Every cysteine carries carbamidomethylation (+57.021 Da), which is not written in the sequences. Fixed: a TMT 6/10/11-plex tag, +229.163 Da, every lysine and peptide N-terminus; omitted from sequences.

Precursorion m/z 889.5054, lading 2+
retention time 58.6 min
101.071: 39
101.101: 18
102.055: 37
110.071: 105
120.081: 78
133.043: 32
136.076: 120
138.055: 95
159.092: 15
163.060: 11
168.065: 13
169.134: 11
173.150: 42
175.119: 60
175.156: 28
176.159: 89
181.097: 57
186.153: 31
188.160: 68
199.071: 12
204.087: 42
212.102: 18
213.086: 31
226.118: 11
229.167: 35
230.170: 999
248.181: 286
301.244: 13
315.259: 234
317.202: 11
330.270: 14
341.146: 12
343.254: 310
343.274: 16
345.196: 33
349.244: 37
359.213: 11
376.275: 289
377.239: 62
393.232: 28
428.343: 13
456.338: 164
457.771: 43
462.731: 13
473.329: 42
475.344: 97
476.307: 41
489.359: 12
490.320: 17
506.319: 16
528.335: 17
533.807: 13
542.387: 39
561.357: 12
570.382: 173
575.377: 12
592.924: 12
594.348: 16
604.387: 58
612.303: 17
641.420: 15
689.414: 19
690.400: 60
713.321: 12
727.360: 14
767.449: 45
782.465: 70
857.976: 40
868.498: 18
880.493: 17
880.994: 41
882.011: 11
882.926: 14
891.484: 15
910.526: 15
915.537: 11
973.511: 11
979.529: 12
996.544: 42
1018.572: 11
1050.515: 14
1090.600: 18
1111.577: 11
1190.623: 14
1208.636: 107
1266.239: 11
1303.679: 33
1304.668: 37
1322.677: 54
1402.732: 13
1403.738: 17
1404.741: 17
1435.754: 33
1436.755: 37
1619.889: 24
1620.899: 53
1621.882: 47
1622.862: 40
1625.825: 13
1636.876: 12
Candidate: ILNPDQTYEVK
Probability correct: 99%
Modifications: only the fixed ones | Formula: C75[13C]8H134N16[15N]2O24 | Bond coverage: 10 of 10 | Protein's organism: Oreochromis niloticus | Measured neutral mass: 1776.996 Da | Peptide ends: one end was not made by the enzyme | Order not fixed by the main ion series: none
Fragment assignments:
mz,ion
101.07,imm(Q)
102.06,imm(E)
136.08,imm(Y)
230.17,cleaved tag
315.26,a1
341.15,int. PDQ
343.25,b1
376.28,y1
428.34,a2
456.34,b2
475.34,y2
542.39,a3
570.38,b3
604.39,y3
767.45,y4
782.47,b5
868.50,y5
880.49,precursor-H2O^2
880.99,precursor-NH3^2
910.53,b6
979.53,y6-NH3
1111.58,y7
1190.62,y8-H2O
1208.64,y8
1303.68,b9
1304.67,y9-H2O
1322.68,y9
1402.73,b10
1403.74,b10+i
1404.74,b10+2i
1435.75,y10
1436.76,y10+i

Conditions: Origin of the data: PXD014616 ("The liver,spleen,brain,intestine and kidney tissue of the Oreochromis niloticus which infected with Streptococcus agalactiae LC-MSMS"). Species: Oreochromis niloticus niloticus. The sample: fraction: 10. The digestion used trypsin. Fragment spectra were generated by HCD and measured on Q Exactive.